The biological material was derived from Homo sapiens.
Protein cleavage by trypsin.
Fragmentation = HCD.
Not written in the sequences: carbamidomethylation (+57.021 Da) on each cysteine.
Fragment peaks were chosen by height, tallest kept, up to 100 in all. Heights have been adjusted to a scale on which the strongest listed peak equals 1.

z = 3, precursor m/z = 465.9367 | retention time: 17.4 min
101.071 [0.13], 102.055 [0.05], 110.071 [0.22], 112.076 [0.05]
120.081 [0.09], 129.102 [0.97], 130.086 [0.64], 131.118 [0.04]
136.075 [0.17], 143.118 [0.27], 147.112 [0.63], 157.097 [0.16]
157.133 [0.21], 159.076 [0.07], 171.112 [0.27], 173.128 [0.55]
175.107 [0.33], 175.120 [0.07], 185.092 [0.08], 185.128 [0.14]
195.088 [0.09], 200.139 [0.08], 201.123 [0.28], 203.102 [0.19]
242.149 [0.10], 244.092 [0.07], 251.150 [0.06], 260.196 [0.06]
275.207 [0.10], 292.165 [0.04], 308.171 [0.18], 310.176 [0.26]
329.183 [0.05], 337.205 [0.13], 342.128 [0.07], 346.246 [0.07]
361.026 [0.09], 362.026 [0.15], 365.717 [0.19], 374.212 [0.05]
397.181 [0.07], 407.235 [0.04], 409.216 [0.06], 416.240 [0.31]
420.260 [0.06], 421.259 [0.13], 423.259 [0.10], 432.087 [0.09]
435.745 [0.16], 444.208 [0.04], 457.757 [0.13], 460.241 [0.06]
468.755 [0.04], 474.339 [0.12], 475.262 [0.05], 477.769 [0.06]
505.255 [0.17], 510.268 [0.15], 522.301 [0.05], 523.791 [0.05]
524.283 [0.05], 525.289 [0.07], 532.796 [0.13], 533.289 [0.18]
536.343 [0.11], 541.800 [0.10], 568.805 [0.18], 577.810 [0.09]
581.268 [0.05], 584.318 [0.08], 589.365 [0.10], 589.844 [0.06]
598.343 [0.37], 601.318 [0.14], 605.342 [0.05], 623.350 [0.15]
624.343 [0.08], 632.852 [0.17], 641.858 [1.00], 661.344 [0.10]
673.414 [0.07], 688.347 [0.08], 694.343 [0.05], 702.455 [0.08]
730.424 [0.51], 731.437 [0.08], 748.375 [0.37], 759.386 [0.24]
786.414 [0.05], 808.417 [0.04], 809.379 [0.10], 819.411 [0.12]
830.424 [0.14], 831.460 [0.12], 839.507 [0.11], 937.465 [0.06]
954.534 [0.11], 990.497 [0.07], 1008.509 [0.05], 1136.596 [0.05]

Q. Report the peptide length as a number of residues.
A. A total of 12 residues.

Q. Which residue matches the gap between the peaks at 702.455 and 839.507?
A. Observed difference: 137.052. Matching residue: histidine (H). Residue mass: 137.059.

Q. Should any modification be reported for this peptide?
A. No reportable modification.

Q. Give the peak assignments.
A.
| m/z | ion |
|---|---|
| 641.86 | y11++ |
| 129.10 | y1-H2O |
| 130.09 | y1-NH3 |
| 147.11 | y1 |
| 173.13 | a2 |
| 598.34 | y10++ |
| 201.12 | b2 |
| 110.07 | H immonium |
| 533.29 | y9-NH3++ |
| 632.85 | y11-H2O++ |
| 532.80 | y9-H2O++ |
| 101.07 | Q immonium |
| 474.34 | y4 |
| 839.51 | y7 |
| 954.53 | y8 |
| 589.37 | y5 |
| 275.21 | y2 |
| 541.80 | y9++ |
| 702.46 | y6 |
| 346.25 | y3 |
| 477.77 | y8++ |
| 420.26 | y7++ |
| 329.18 | internal-SLQ |
| 444.21 | internal-SLQD |

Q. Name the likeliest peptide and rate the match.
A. ISLQDHLDKAKK, probability 99%

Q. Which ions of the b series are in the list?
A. b2.

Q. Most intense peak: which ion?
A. m/z 641.858 is y11++: the last 11 residues (SLQDHLDKAKK), charge 2+.

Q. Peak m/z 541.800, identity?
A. Ion: y9++. m/z: 541.800. Corresponds to the last 9 residues (QDHLDKAKK), charge 2+.

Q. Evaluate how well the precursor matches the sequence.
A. We calculate m/z 465.9367, so the error is +0.1 ppm.